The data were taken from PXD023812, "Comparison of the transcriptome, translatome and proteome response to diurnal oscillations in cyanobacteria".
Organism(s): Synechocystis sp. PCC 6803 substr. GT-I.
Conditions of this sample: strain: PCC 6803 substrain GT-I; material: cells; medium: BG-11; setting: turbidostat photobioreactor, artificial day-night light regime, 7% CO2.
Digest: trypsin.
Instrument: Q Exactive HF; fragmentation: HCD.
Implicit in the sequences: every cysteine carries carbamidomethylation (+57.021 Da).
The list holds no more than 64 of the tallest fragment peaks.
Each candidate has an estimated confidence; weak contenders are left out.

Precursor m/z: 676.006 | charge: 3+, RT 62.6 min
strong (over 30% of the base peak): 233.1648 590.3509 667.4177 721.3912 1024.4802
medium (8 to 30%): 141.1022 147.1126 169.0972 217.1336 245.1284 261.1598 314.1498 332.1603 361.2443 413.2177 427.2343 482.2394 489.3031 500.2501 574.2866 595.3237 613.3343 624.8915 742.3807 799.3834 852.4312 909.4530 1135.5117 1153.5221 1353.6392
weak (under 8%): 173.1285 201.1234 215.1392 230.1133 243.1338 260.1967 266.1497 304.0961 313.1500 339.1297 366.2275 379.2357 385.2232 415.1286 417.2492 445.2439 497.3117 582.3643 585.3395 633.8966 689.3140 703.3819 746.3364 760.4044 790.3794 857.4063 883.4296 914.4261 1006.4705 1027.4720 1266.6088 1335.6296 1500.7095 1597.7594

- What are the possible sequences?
  1. FIPAPFSLEN[+0.9840]GMMTQTLK - very strong

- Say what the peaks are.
  141.1022 PA-28 internal, 147.1126 y1, 169.0972 PA internal, 173.1285 SL-28 internal, 201.1234 SL internal, 215.1392 TL internal, 217.1336 PF-28 internal, 230.1133 TQ internal, 233.1648 a2, 243.1338 LE internal, 245.1284 PF internal, 260.1967 y2, 261.1598 b2, 266.1497 PAP internal, 304.0961 N[+0.9840]GM internal, 314.1498 PFS-18 internal, 332.1603 PFS internal, 361.2443 y3, 379.2357 IPAP internal, 413.2177 PAPF internal, 445.2439 PFSL internal, 489.3031 y4, 500.2501 PAPFS internal, 574.2866 PFSLE internal, 590.3509 y5, 613.3343 PAPFSL internal, 689.3140 PFSLEN[+0.9840] internal, 703.3819 y6-18, 721.3912 y6, 760.4044 b7, 790.3794 y14-18^2, 799.3834 y14^2, 852.4312 y7, 883.4296 y16^2, 909.4530 y8, 1006.4705 y9-18, 1024.4802 y9, 1135.5117 y10-18, 1153.5221 y10, 1266.6088 y11, 1335.6296 y12-18, 1353.6392 y12, 1500.7095 y13, 1597.7594 y14

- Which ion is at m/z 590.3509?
  m/z 590.3509 is identified as y5, representing the last 5 residues (TQTLK), charge 1+.

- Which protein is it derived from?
  Long-chain-fatty-acid CoA ligase (slr1609, P73004), residues 661 to 678.

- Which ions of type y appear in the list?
  y1, y2, y3, y4, y5, y6, y7, y8, y9, y10, y11, y12, y13, y14 and y16.